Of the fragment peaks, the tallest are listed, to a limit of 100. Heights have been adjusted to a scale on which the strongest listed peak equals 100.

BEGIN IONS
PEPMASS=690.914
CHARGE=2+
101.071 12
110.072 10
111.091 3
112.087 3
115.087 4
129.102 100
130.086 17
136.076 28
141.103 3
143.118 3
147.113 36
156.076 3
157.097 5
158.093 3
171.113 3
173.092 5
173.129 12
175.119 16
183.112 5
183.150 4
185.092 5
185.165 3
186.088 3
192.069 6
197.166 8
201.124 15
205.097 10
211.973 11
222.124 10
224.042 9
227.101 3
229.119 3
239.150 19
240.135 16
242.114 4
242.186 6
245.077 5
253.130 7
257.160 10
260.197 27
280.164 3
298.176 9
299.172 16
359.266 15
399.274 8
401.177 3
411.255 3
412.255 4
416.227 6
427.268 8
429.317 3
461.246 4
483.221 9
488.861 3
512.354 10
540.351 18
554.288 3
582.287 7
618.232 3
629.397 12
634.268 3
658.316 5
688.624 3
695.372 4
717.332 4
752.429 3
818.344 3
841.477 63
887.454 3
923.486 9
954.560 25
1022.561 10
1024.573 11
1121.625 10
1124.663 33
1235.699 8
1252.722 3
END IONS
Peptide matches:
- KQGILPDNGVVLK, 0.99
Share of listed intensity explained: 66%; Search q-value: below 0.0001; Protein match: Phosphoglucomutase (pgcA, P18159); Protein positions: 342-354; Protein's organism: Bacillus subtilis; Order not shown by the fragments: G3-I4, P6-D7, N8-G9
Fragment annotation: 101.071: Imm-Q; 129.102: y1-H2O; 130.086: y1-NH3; 143.118: int. GI-CO; 147.113: y1; 157.097: int. GV; 158.093: int. QG-CO; 171.113: int. GI; 186.088: int. QG; 239.150: b2-H2O; 240.135: b2-NH3; 242.186: y2-H2O; 257.160: b2; 260.197: y2; 299.172: int. QGI; 359.266: y3; 399.274: a4; 412.255: int. QGIL; 427.268: b4; 483.221: int. PDNGV; 512.354: a5; 540.351: b5; 582.287: int. PDNGVV; 629.397: y6; 752.429: b7; 841.477: y8; 923.486: b9; 954.560: y9; 1022.561: b10; 1121.625: b11; 1124.663: y11; 1235.699: y12-NH3; 1252.722: y12

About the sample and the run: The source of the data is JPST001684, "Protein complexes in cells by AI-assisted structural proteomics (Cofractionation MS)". Sample origin: Bacillus subtilis subsp. subtilis str. 168. B. subtilis 168 cells crosslinked in cell with DSSO or untreated, lysed, native size-exclusion co-fractionation, trypsin digestion, C18 cleanup; label-free LC-MS/MS on Q Exactive HF with Ultimate 3000, 90 min gradient; MaxQuant peak lists. Conditions of this sample: strain: 168. Cleaved with trypsin.